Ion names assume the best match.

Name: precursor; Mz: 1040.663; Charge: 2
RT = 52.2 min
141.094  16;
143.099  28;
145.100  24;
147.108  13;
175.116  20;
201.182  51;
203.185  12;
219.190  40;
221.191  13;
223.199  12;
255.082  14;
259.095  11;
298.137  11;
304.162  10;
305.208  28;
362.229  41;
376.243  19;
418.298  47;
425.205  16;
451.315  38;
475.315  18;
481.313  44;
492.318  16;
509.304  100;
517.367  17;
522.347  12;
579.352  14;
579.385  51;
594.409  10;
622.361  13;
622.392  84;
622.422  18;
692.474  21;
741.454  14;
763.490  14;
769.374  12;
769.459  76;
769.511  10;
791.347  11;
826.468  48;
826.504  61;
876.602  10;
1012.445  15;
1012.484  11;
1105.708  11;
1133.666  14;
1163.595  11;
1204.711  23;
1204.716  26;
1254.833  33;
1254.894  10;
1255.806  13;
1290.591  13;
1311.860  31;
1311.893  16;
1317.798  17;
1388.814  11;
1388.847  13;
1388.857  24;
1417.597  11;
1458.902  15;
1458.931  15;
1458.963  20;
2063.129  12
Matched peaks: 451.315 [y1], 522.347 [y2], 579.385 [y3], 692.474 [y4], 763.490 [y5], 1254.833 [y10], 1458.902 [y12], 362.229 [b1], 509.304 [b2], 622.392 [b3], 769.459 [b4], 826.468 [b5], 1133.666 [b8], 1204.711 [b9], 1317.798 [b10], 1388.814 [b11], 481.313 [a2], 492.318 [PPIAL internal]
Peptide: (+304.21)-GFIFGPPIALAIGAK(+304.21)
Match confidence: 99%
Molecular formula: C87[13C]14H162N22[15N]2O22
Matched intensity: 44%
Backbone bonds with an ion: 12 of 14
Precursor neutral mass: 2079.311 Da
Residues the ladder does not order: P6-I8

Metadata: Species of origin: Arachis hypogaea. Conditions of this sample: run type: fraction series; material: shell; extract: high-pH reversed-phase peptide fraction; itraq channels: mixed treatment conditions. Enzymatic digestion was performed using trypsin. Instrument | TripleTOF 5600.